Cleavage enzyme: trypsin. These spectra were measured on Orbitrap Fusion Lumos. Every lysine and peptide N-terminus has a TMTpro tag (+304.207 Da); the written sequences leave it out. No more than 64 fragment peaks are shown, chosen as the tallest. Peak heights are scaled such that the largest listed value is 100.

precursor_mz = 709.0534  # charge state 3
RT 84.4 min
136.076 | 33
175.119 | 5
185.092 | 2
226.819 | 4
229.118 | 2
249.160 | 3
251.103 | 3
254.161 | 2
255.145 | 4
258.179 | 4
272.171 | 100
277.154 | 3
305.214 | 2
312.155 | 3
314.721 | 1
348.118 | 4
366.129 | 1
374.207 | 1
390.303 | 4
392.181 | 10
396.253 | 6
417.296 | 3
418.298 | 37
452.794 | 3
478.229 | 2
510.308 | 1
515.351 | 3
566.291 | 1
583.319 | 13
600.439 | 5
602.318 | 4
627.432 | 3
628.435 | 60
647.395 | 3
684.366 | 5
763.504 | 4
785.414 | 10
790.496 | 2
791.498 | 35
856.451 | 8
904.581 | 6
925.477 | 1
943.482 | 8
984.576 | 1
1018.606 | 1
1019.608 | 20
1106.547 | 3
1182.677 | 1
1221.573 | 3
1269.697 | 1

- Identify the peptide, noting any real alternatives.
  LPIYLDYSATTPVDPR [0.99]

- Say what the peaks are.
  175.12 y1
272.17 y2
583.32 y5
684.37 y6
785.41 y7
856.45 y8
943.48 y9
1106.55 y10
1221.57 y11
418.30 b1
515.35 b2
628.44 b3
791.50 b4
904.58 b5
1019.61 b6
1182.68 b7
1269.70 b8
254.16 y2-H2O
255.15 y2-NH3
566.29 y5-NH3
925.48 y9-H2O
390.30 a1
600.44 a3
763.50 a4
229.12 internal LD
249.16 internal IY-CO
251.10 internal YS
277.15 internal IY
312.16 internal PVD
348.12 internal DYS-H2O
366.13 internal DYS
374.21 internal PIY
392.18 internal YLD
602.32 internal PIYLD
136.08 immonium Y
305.21 whole tag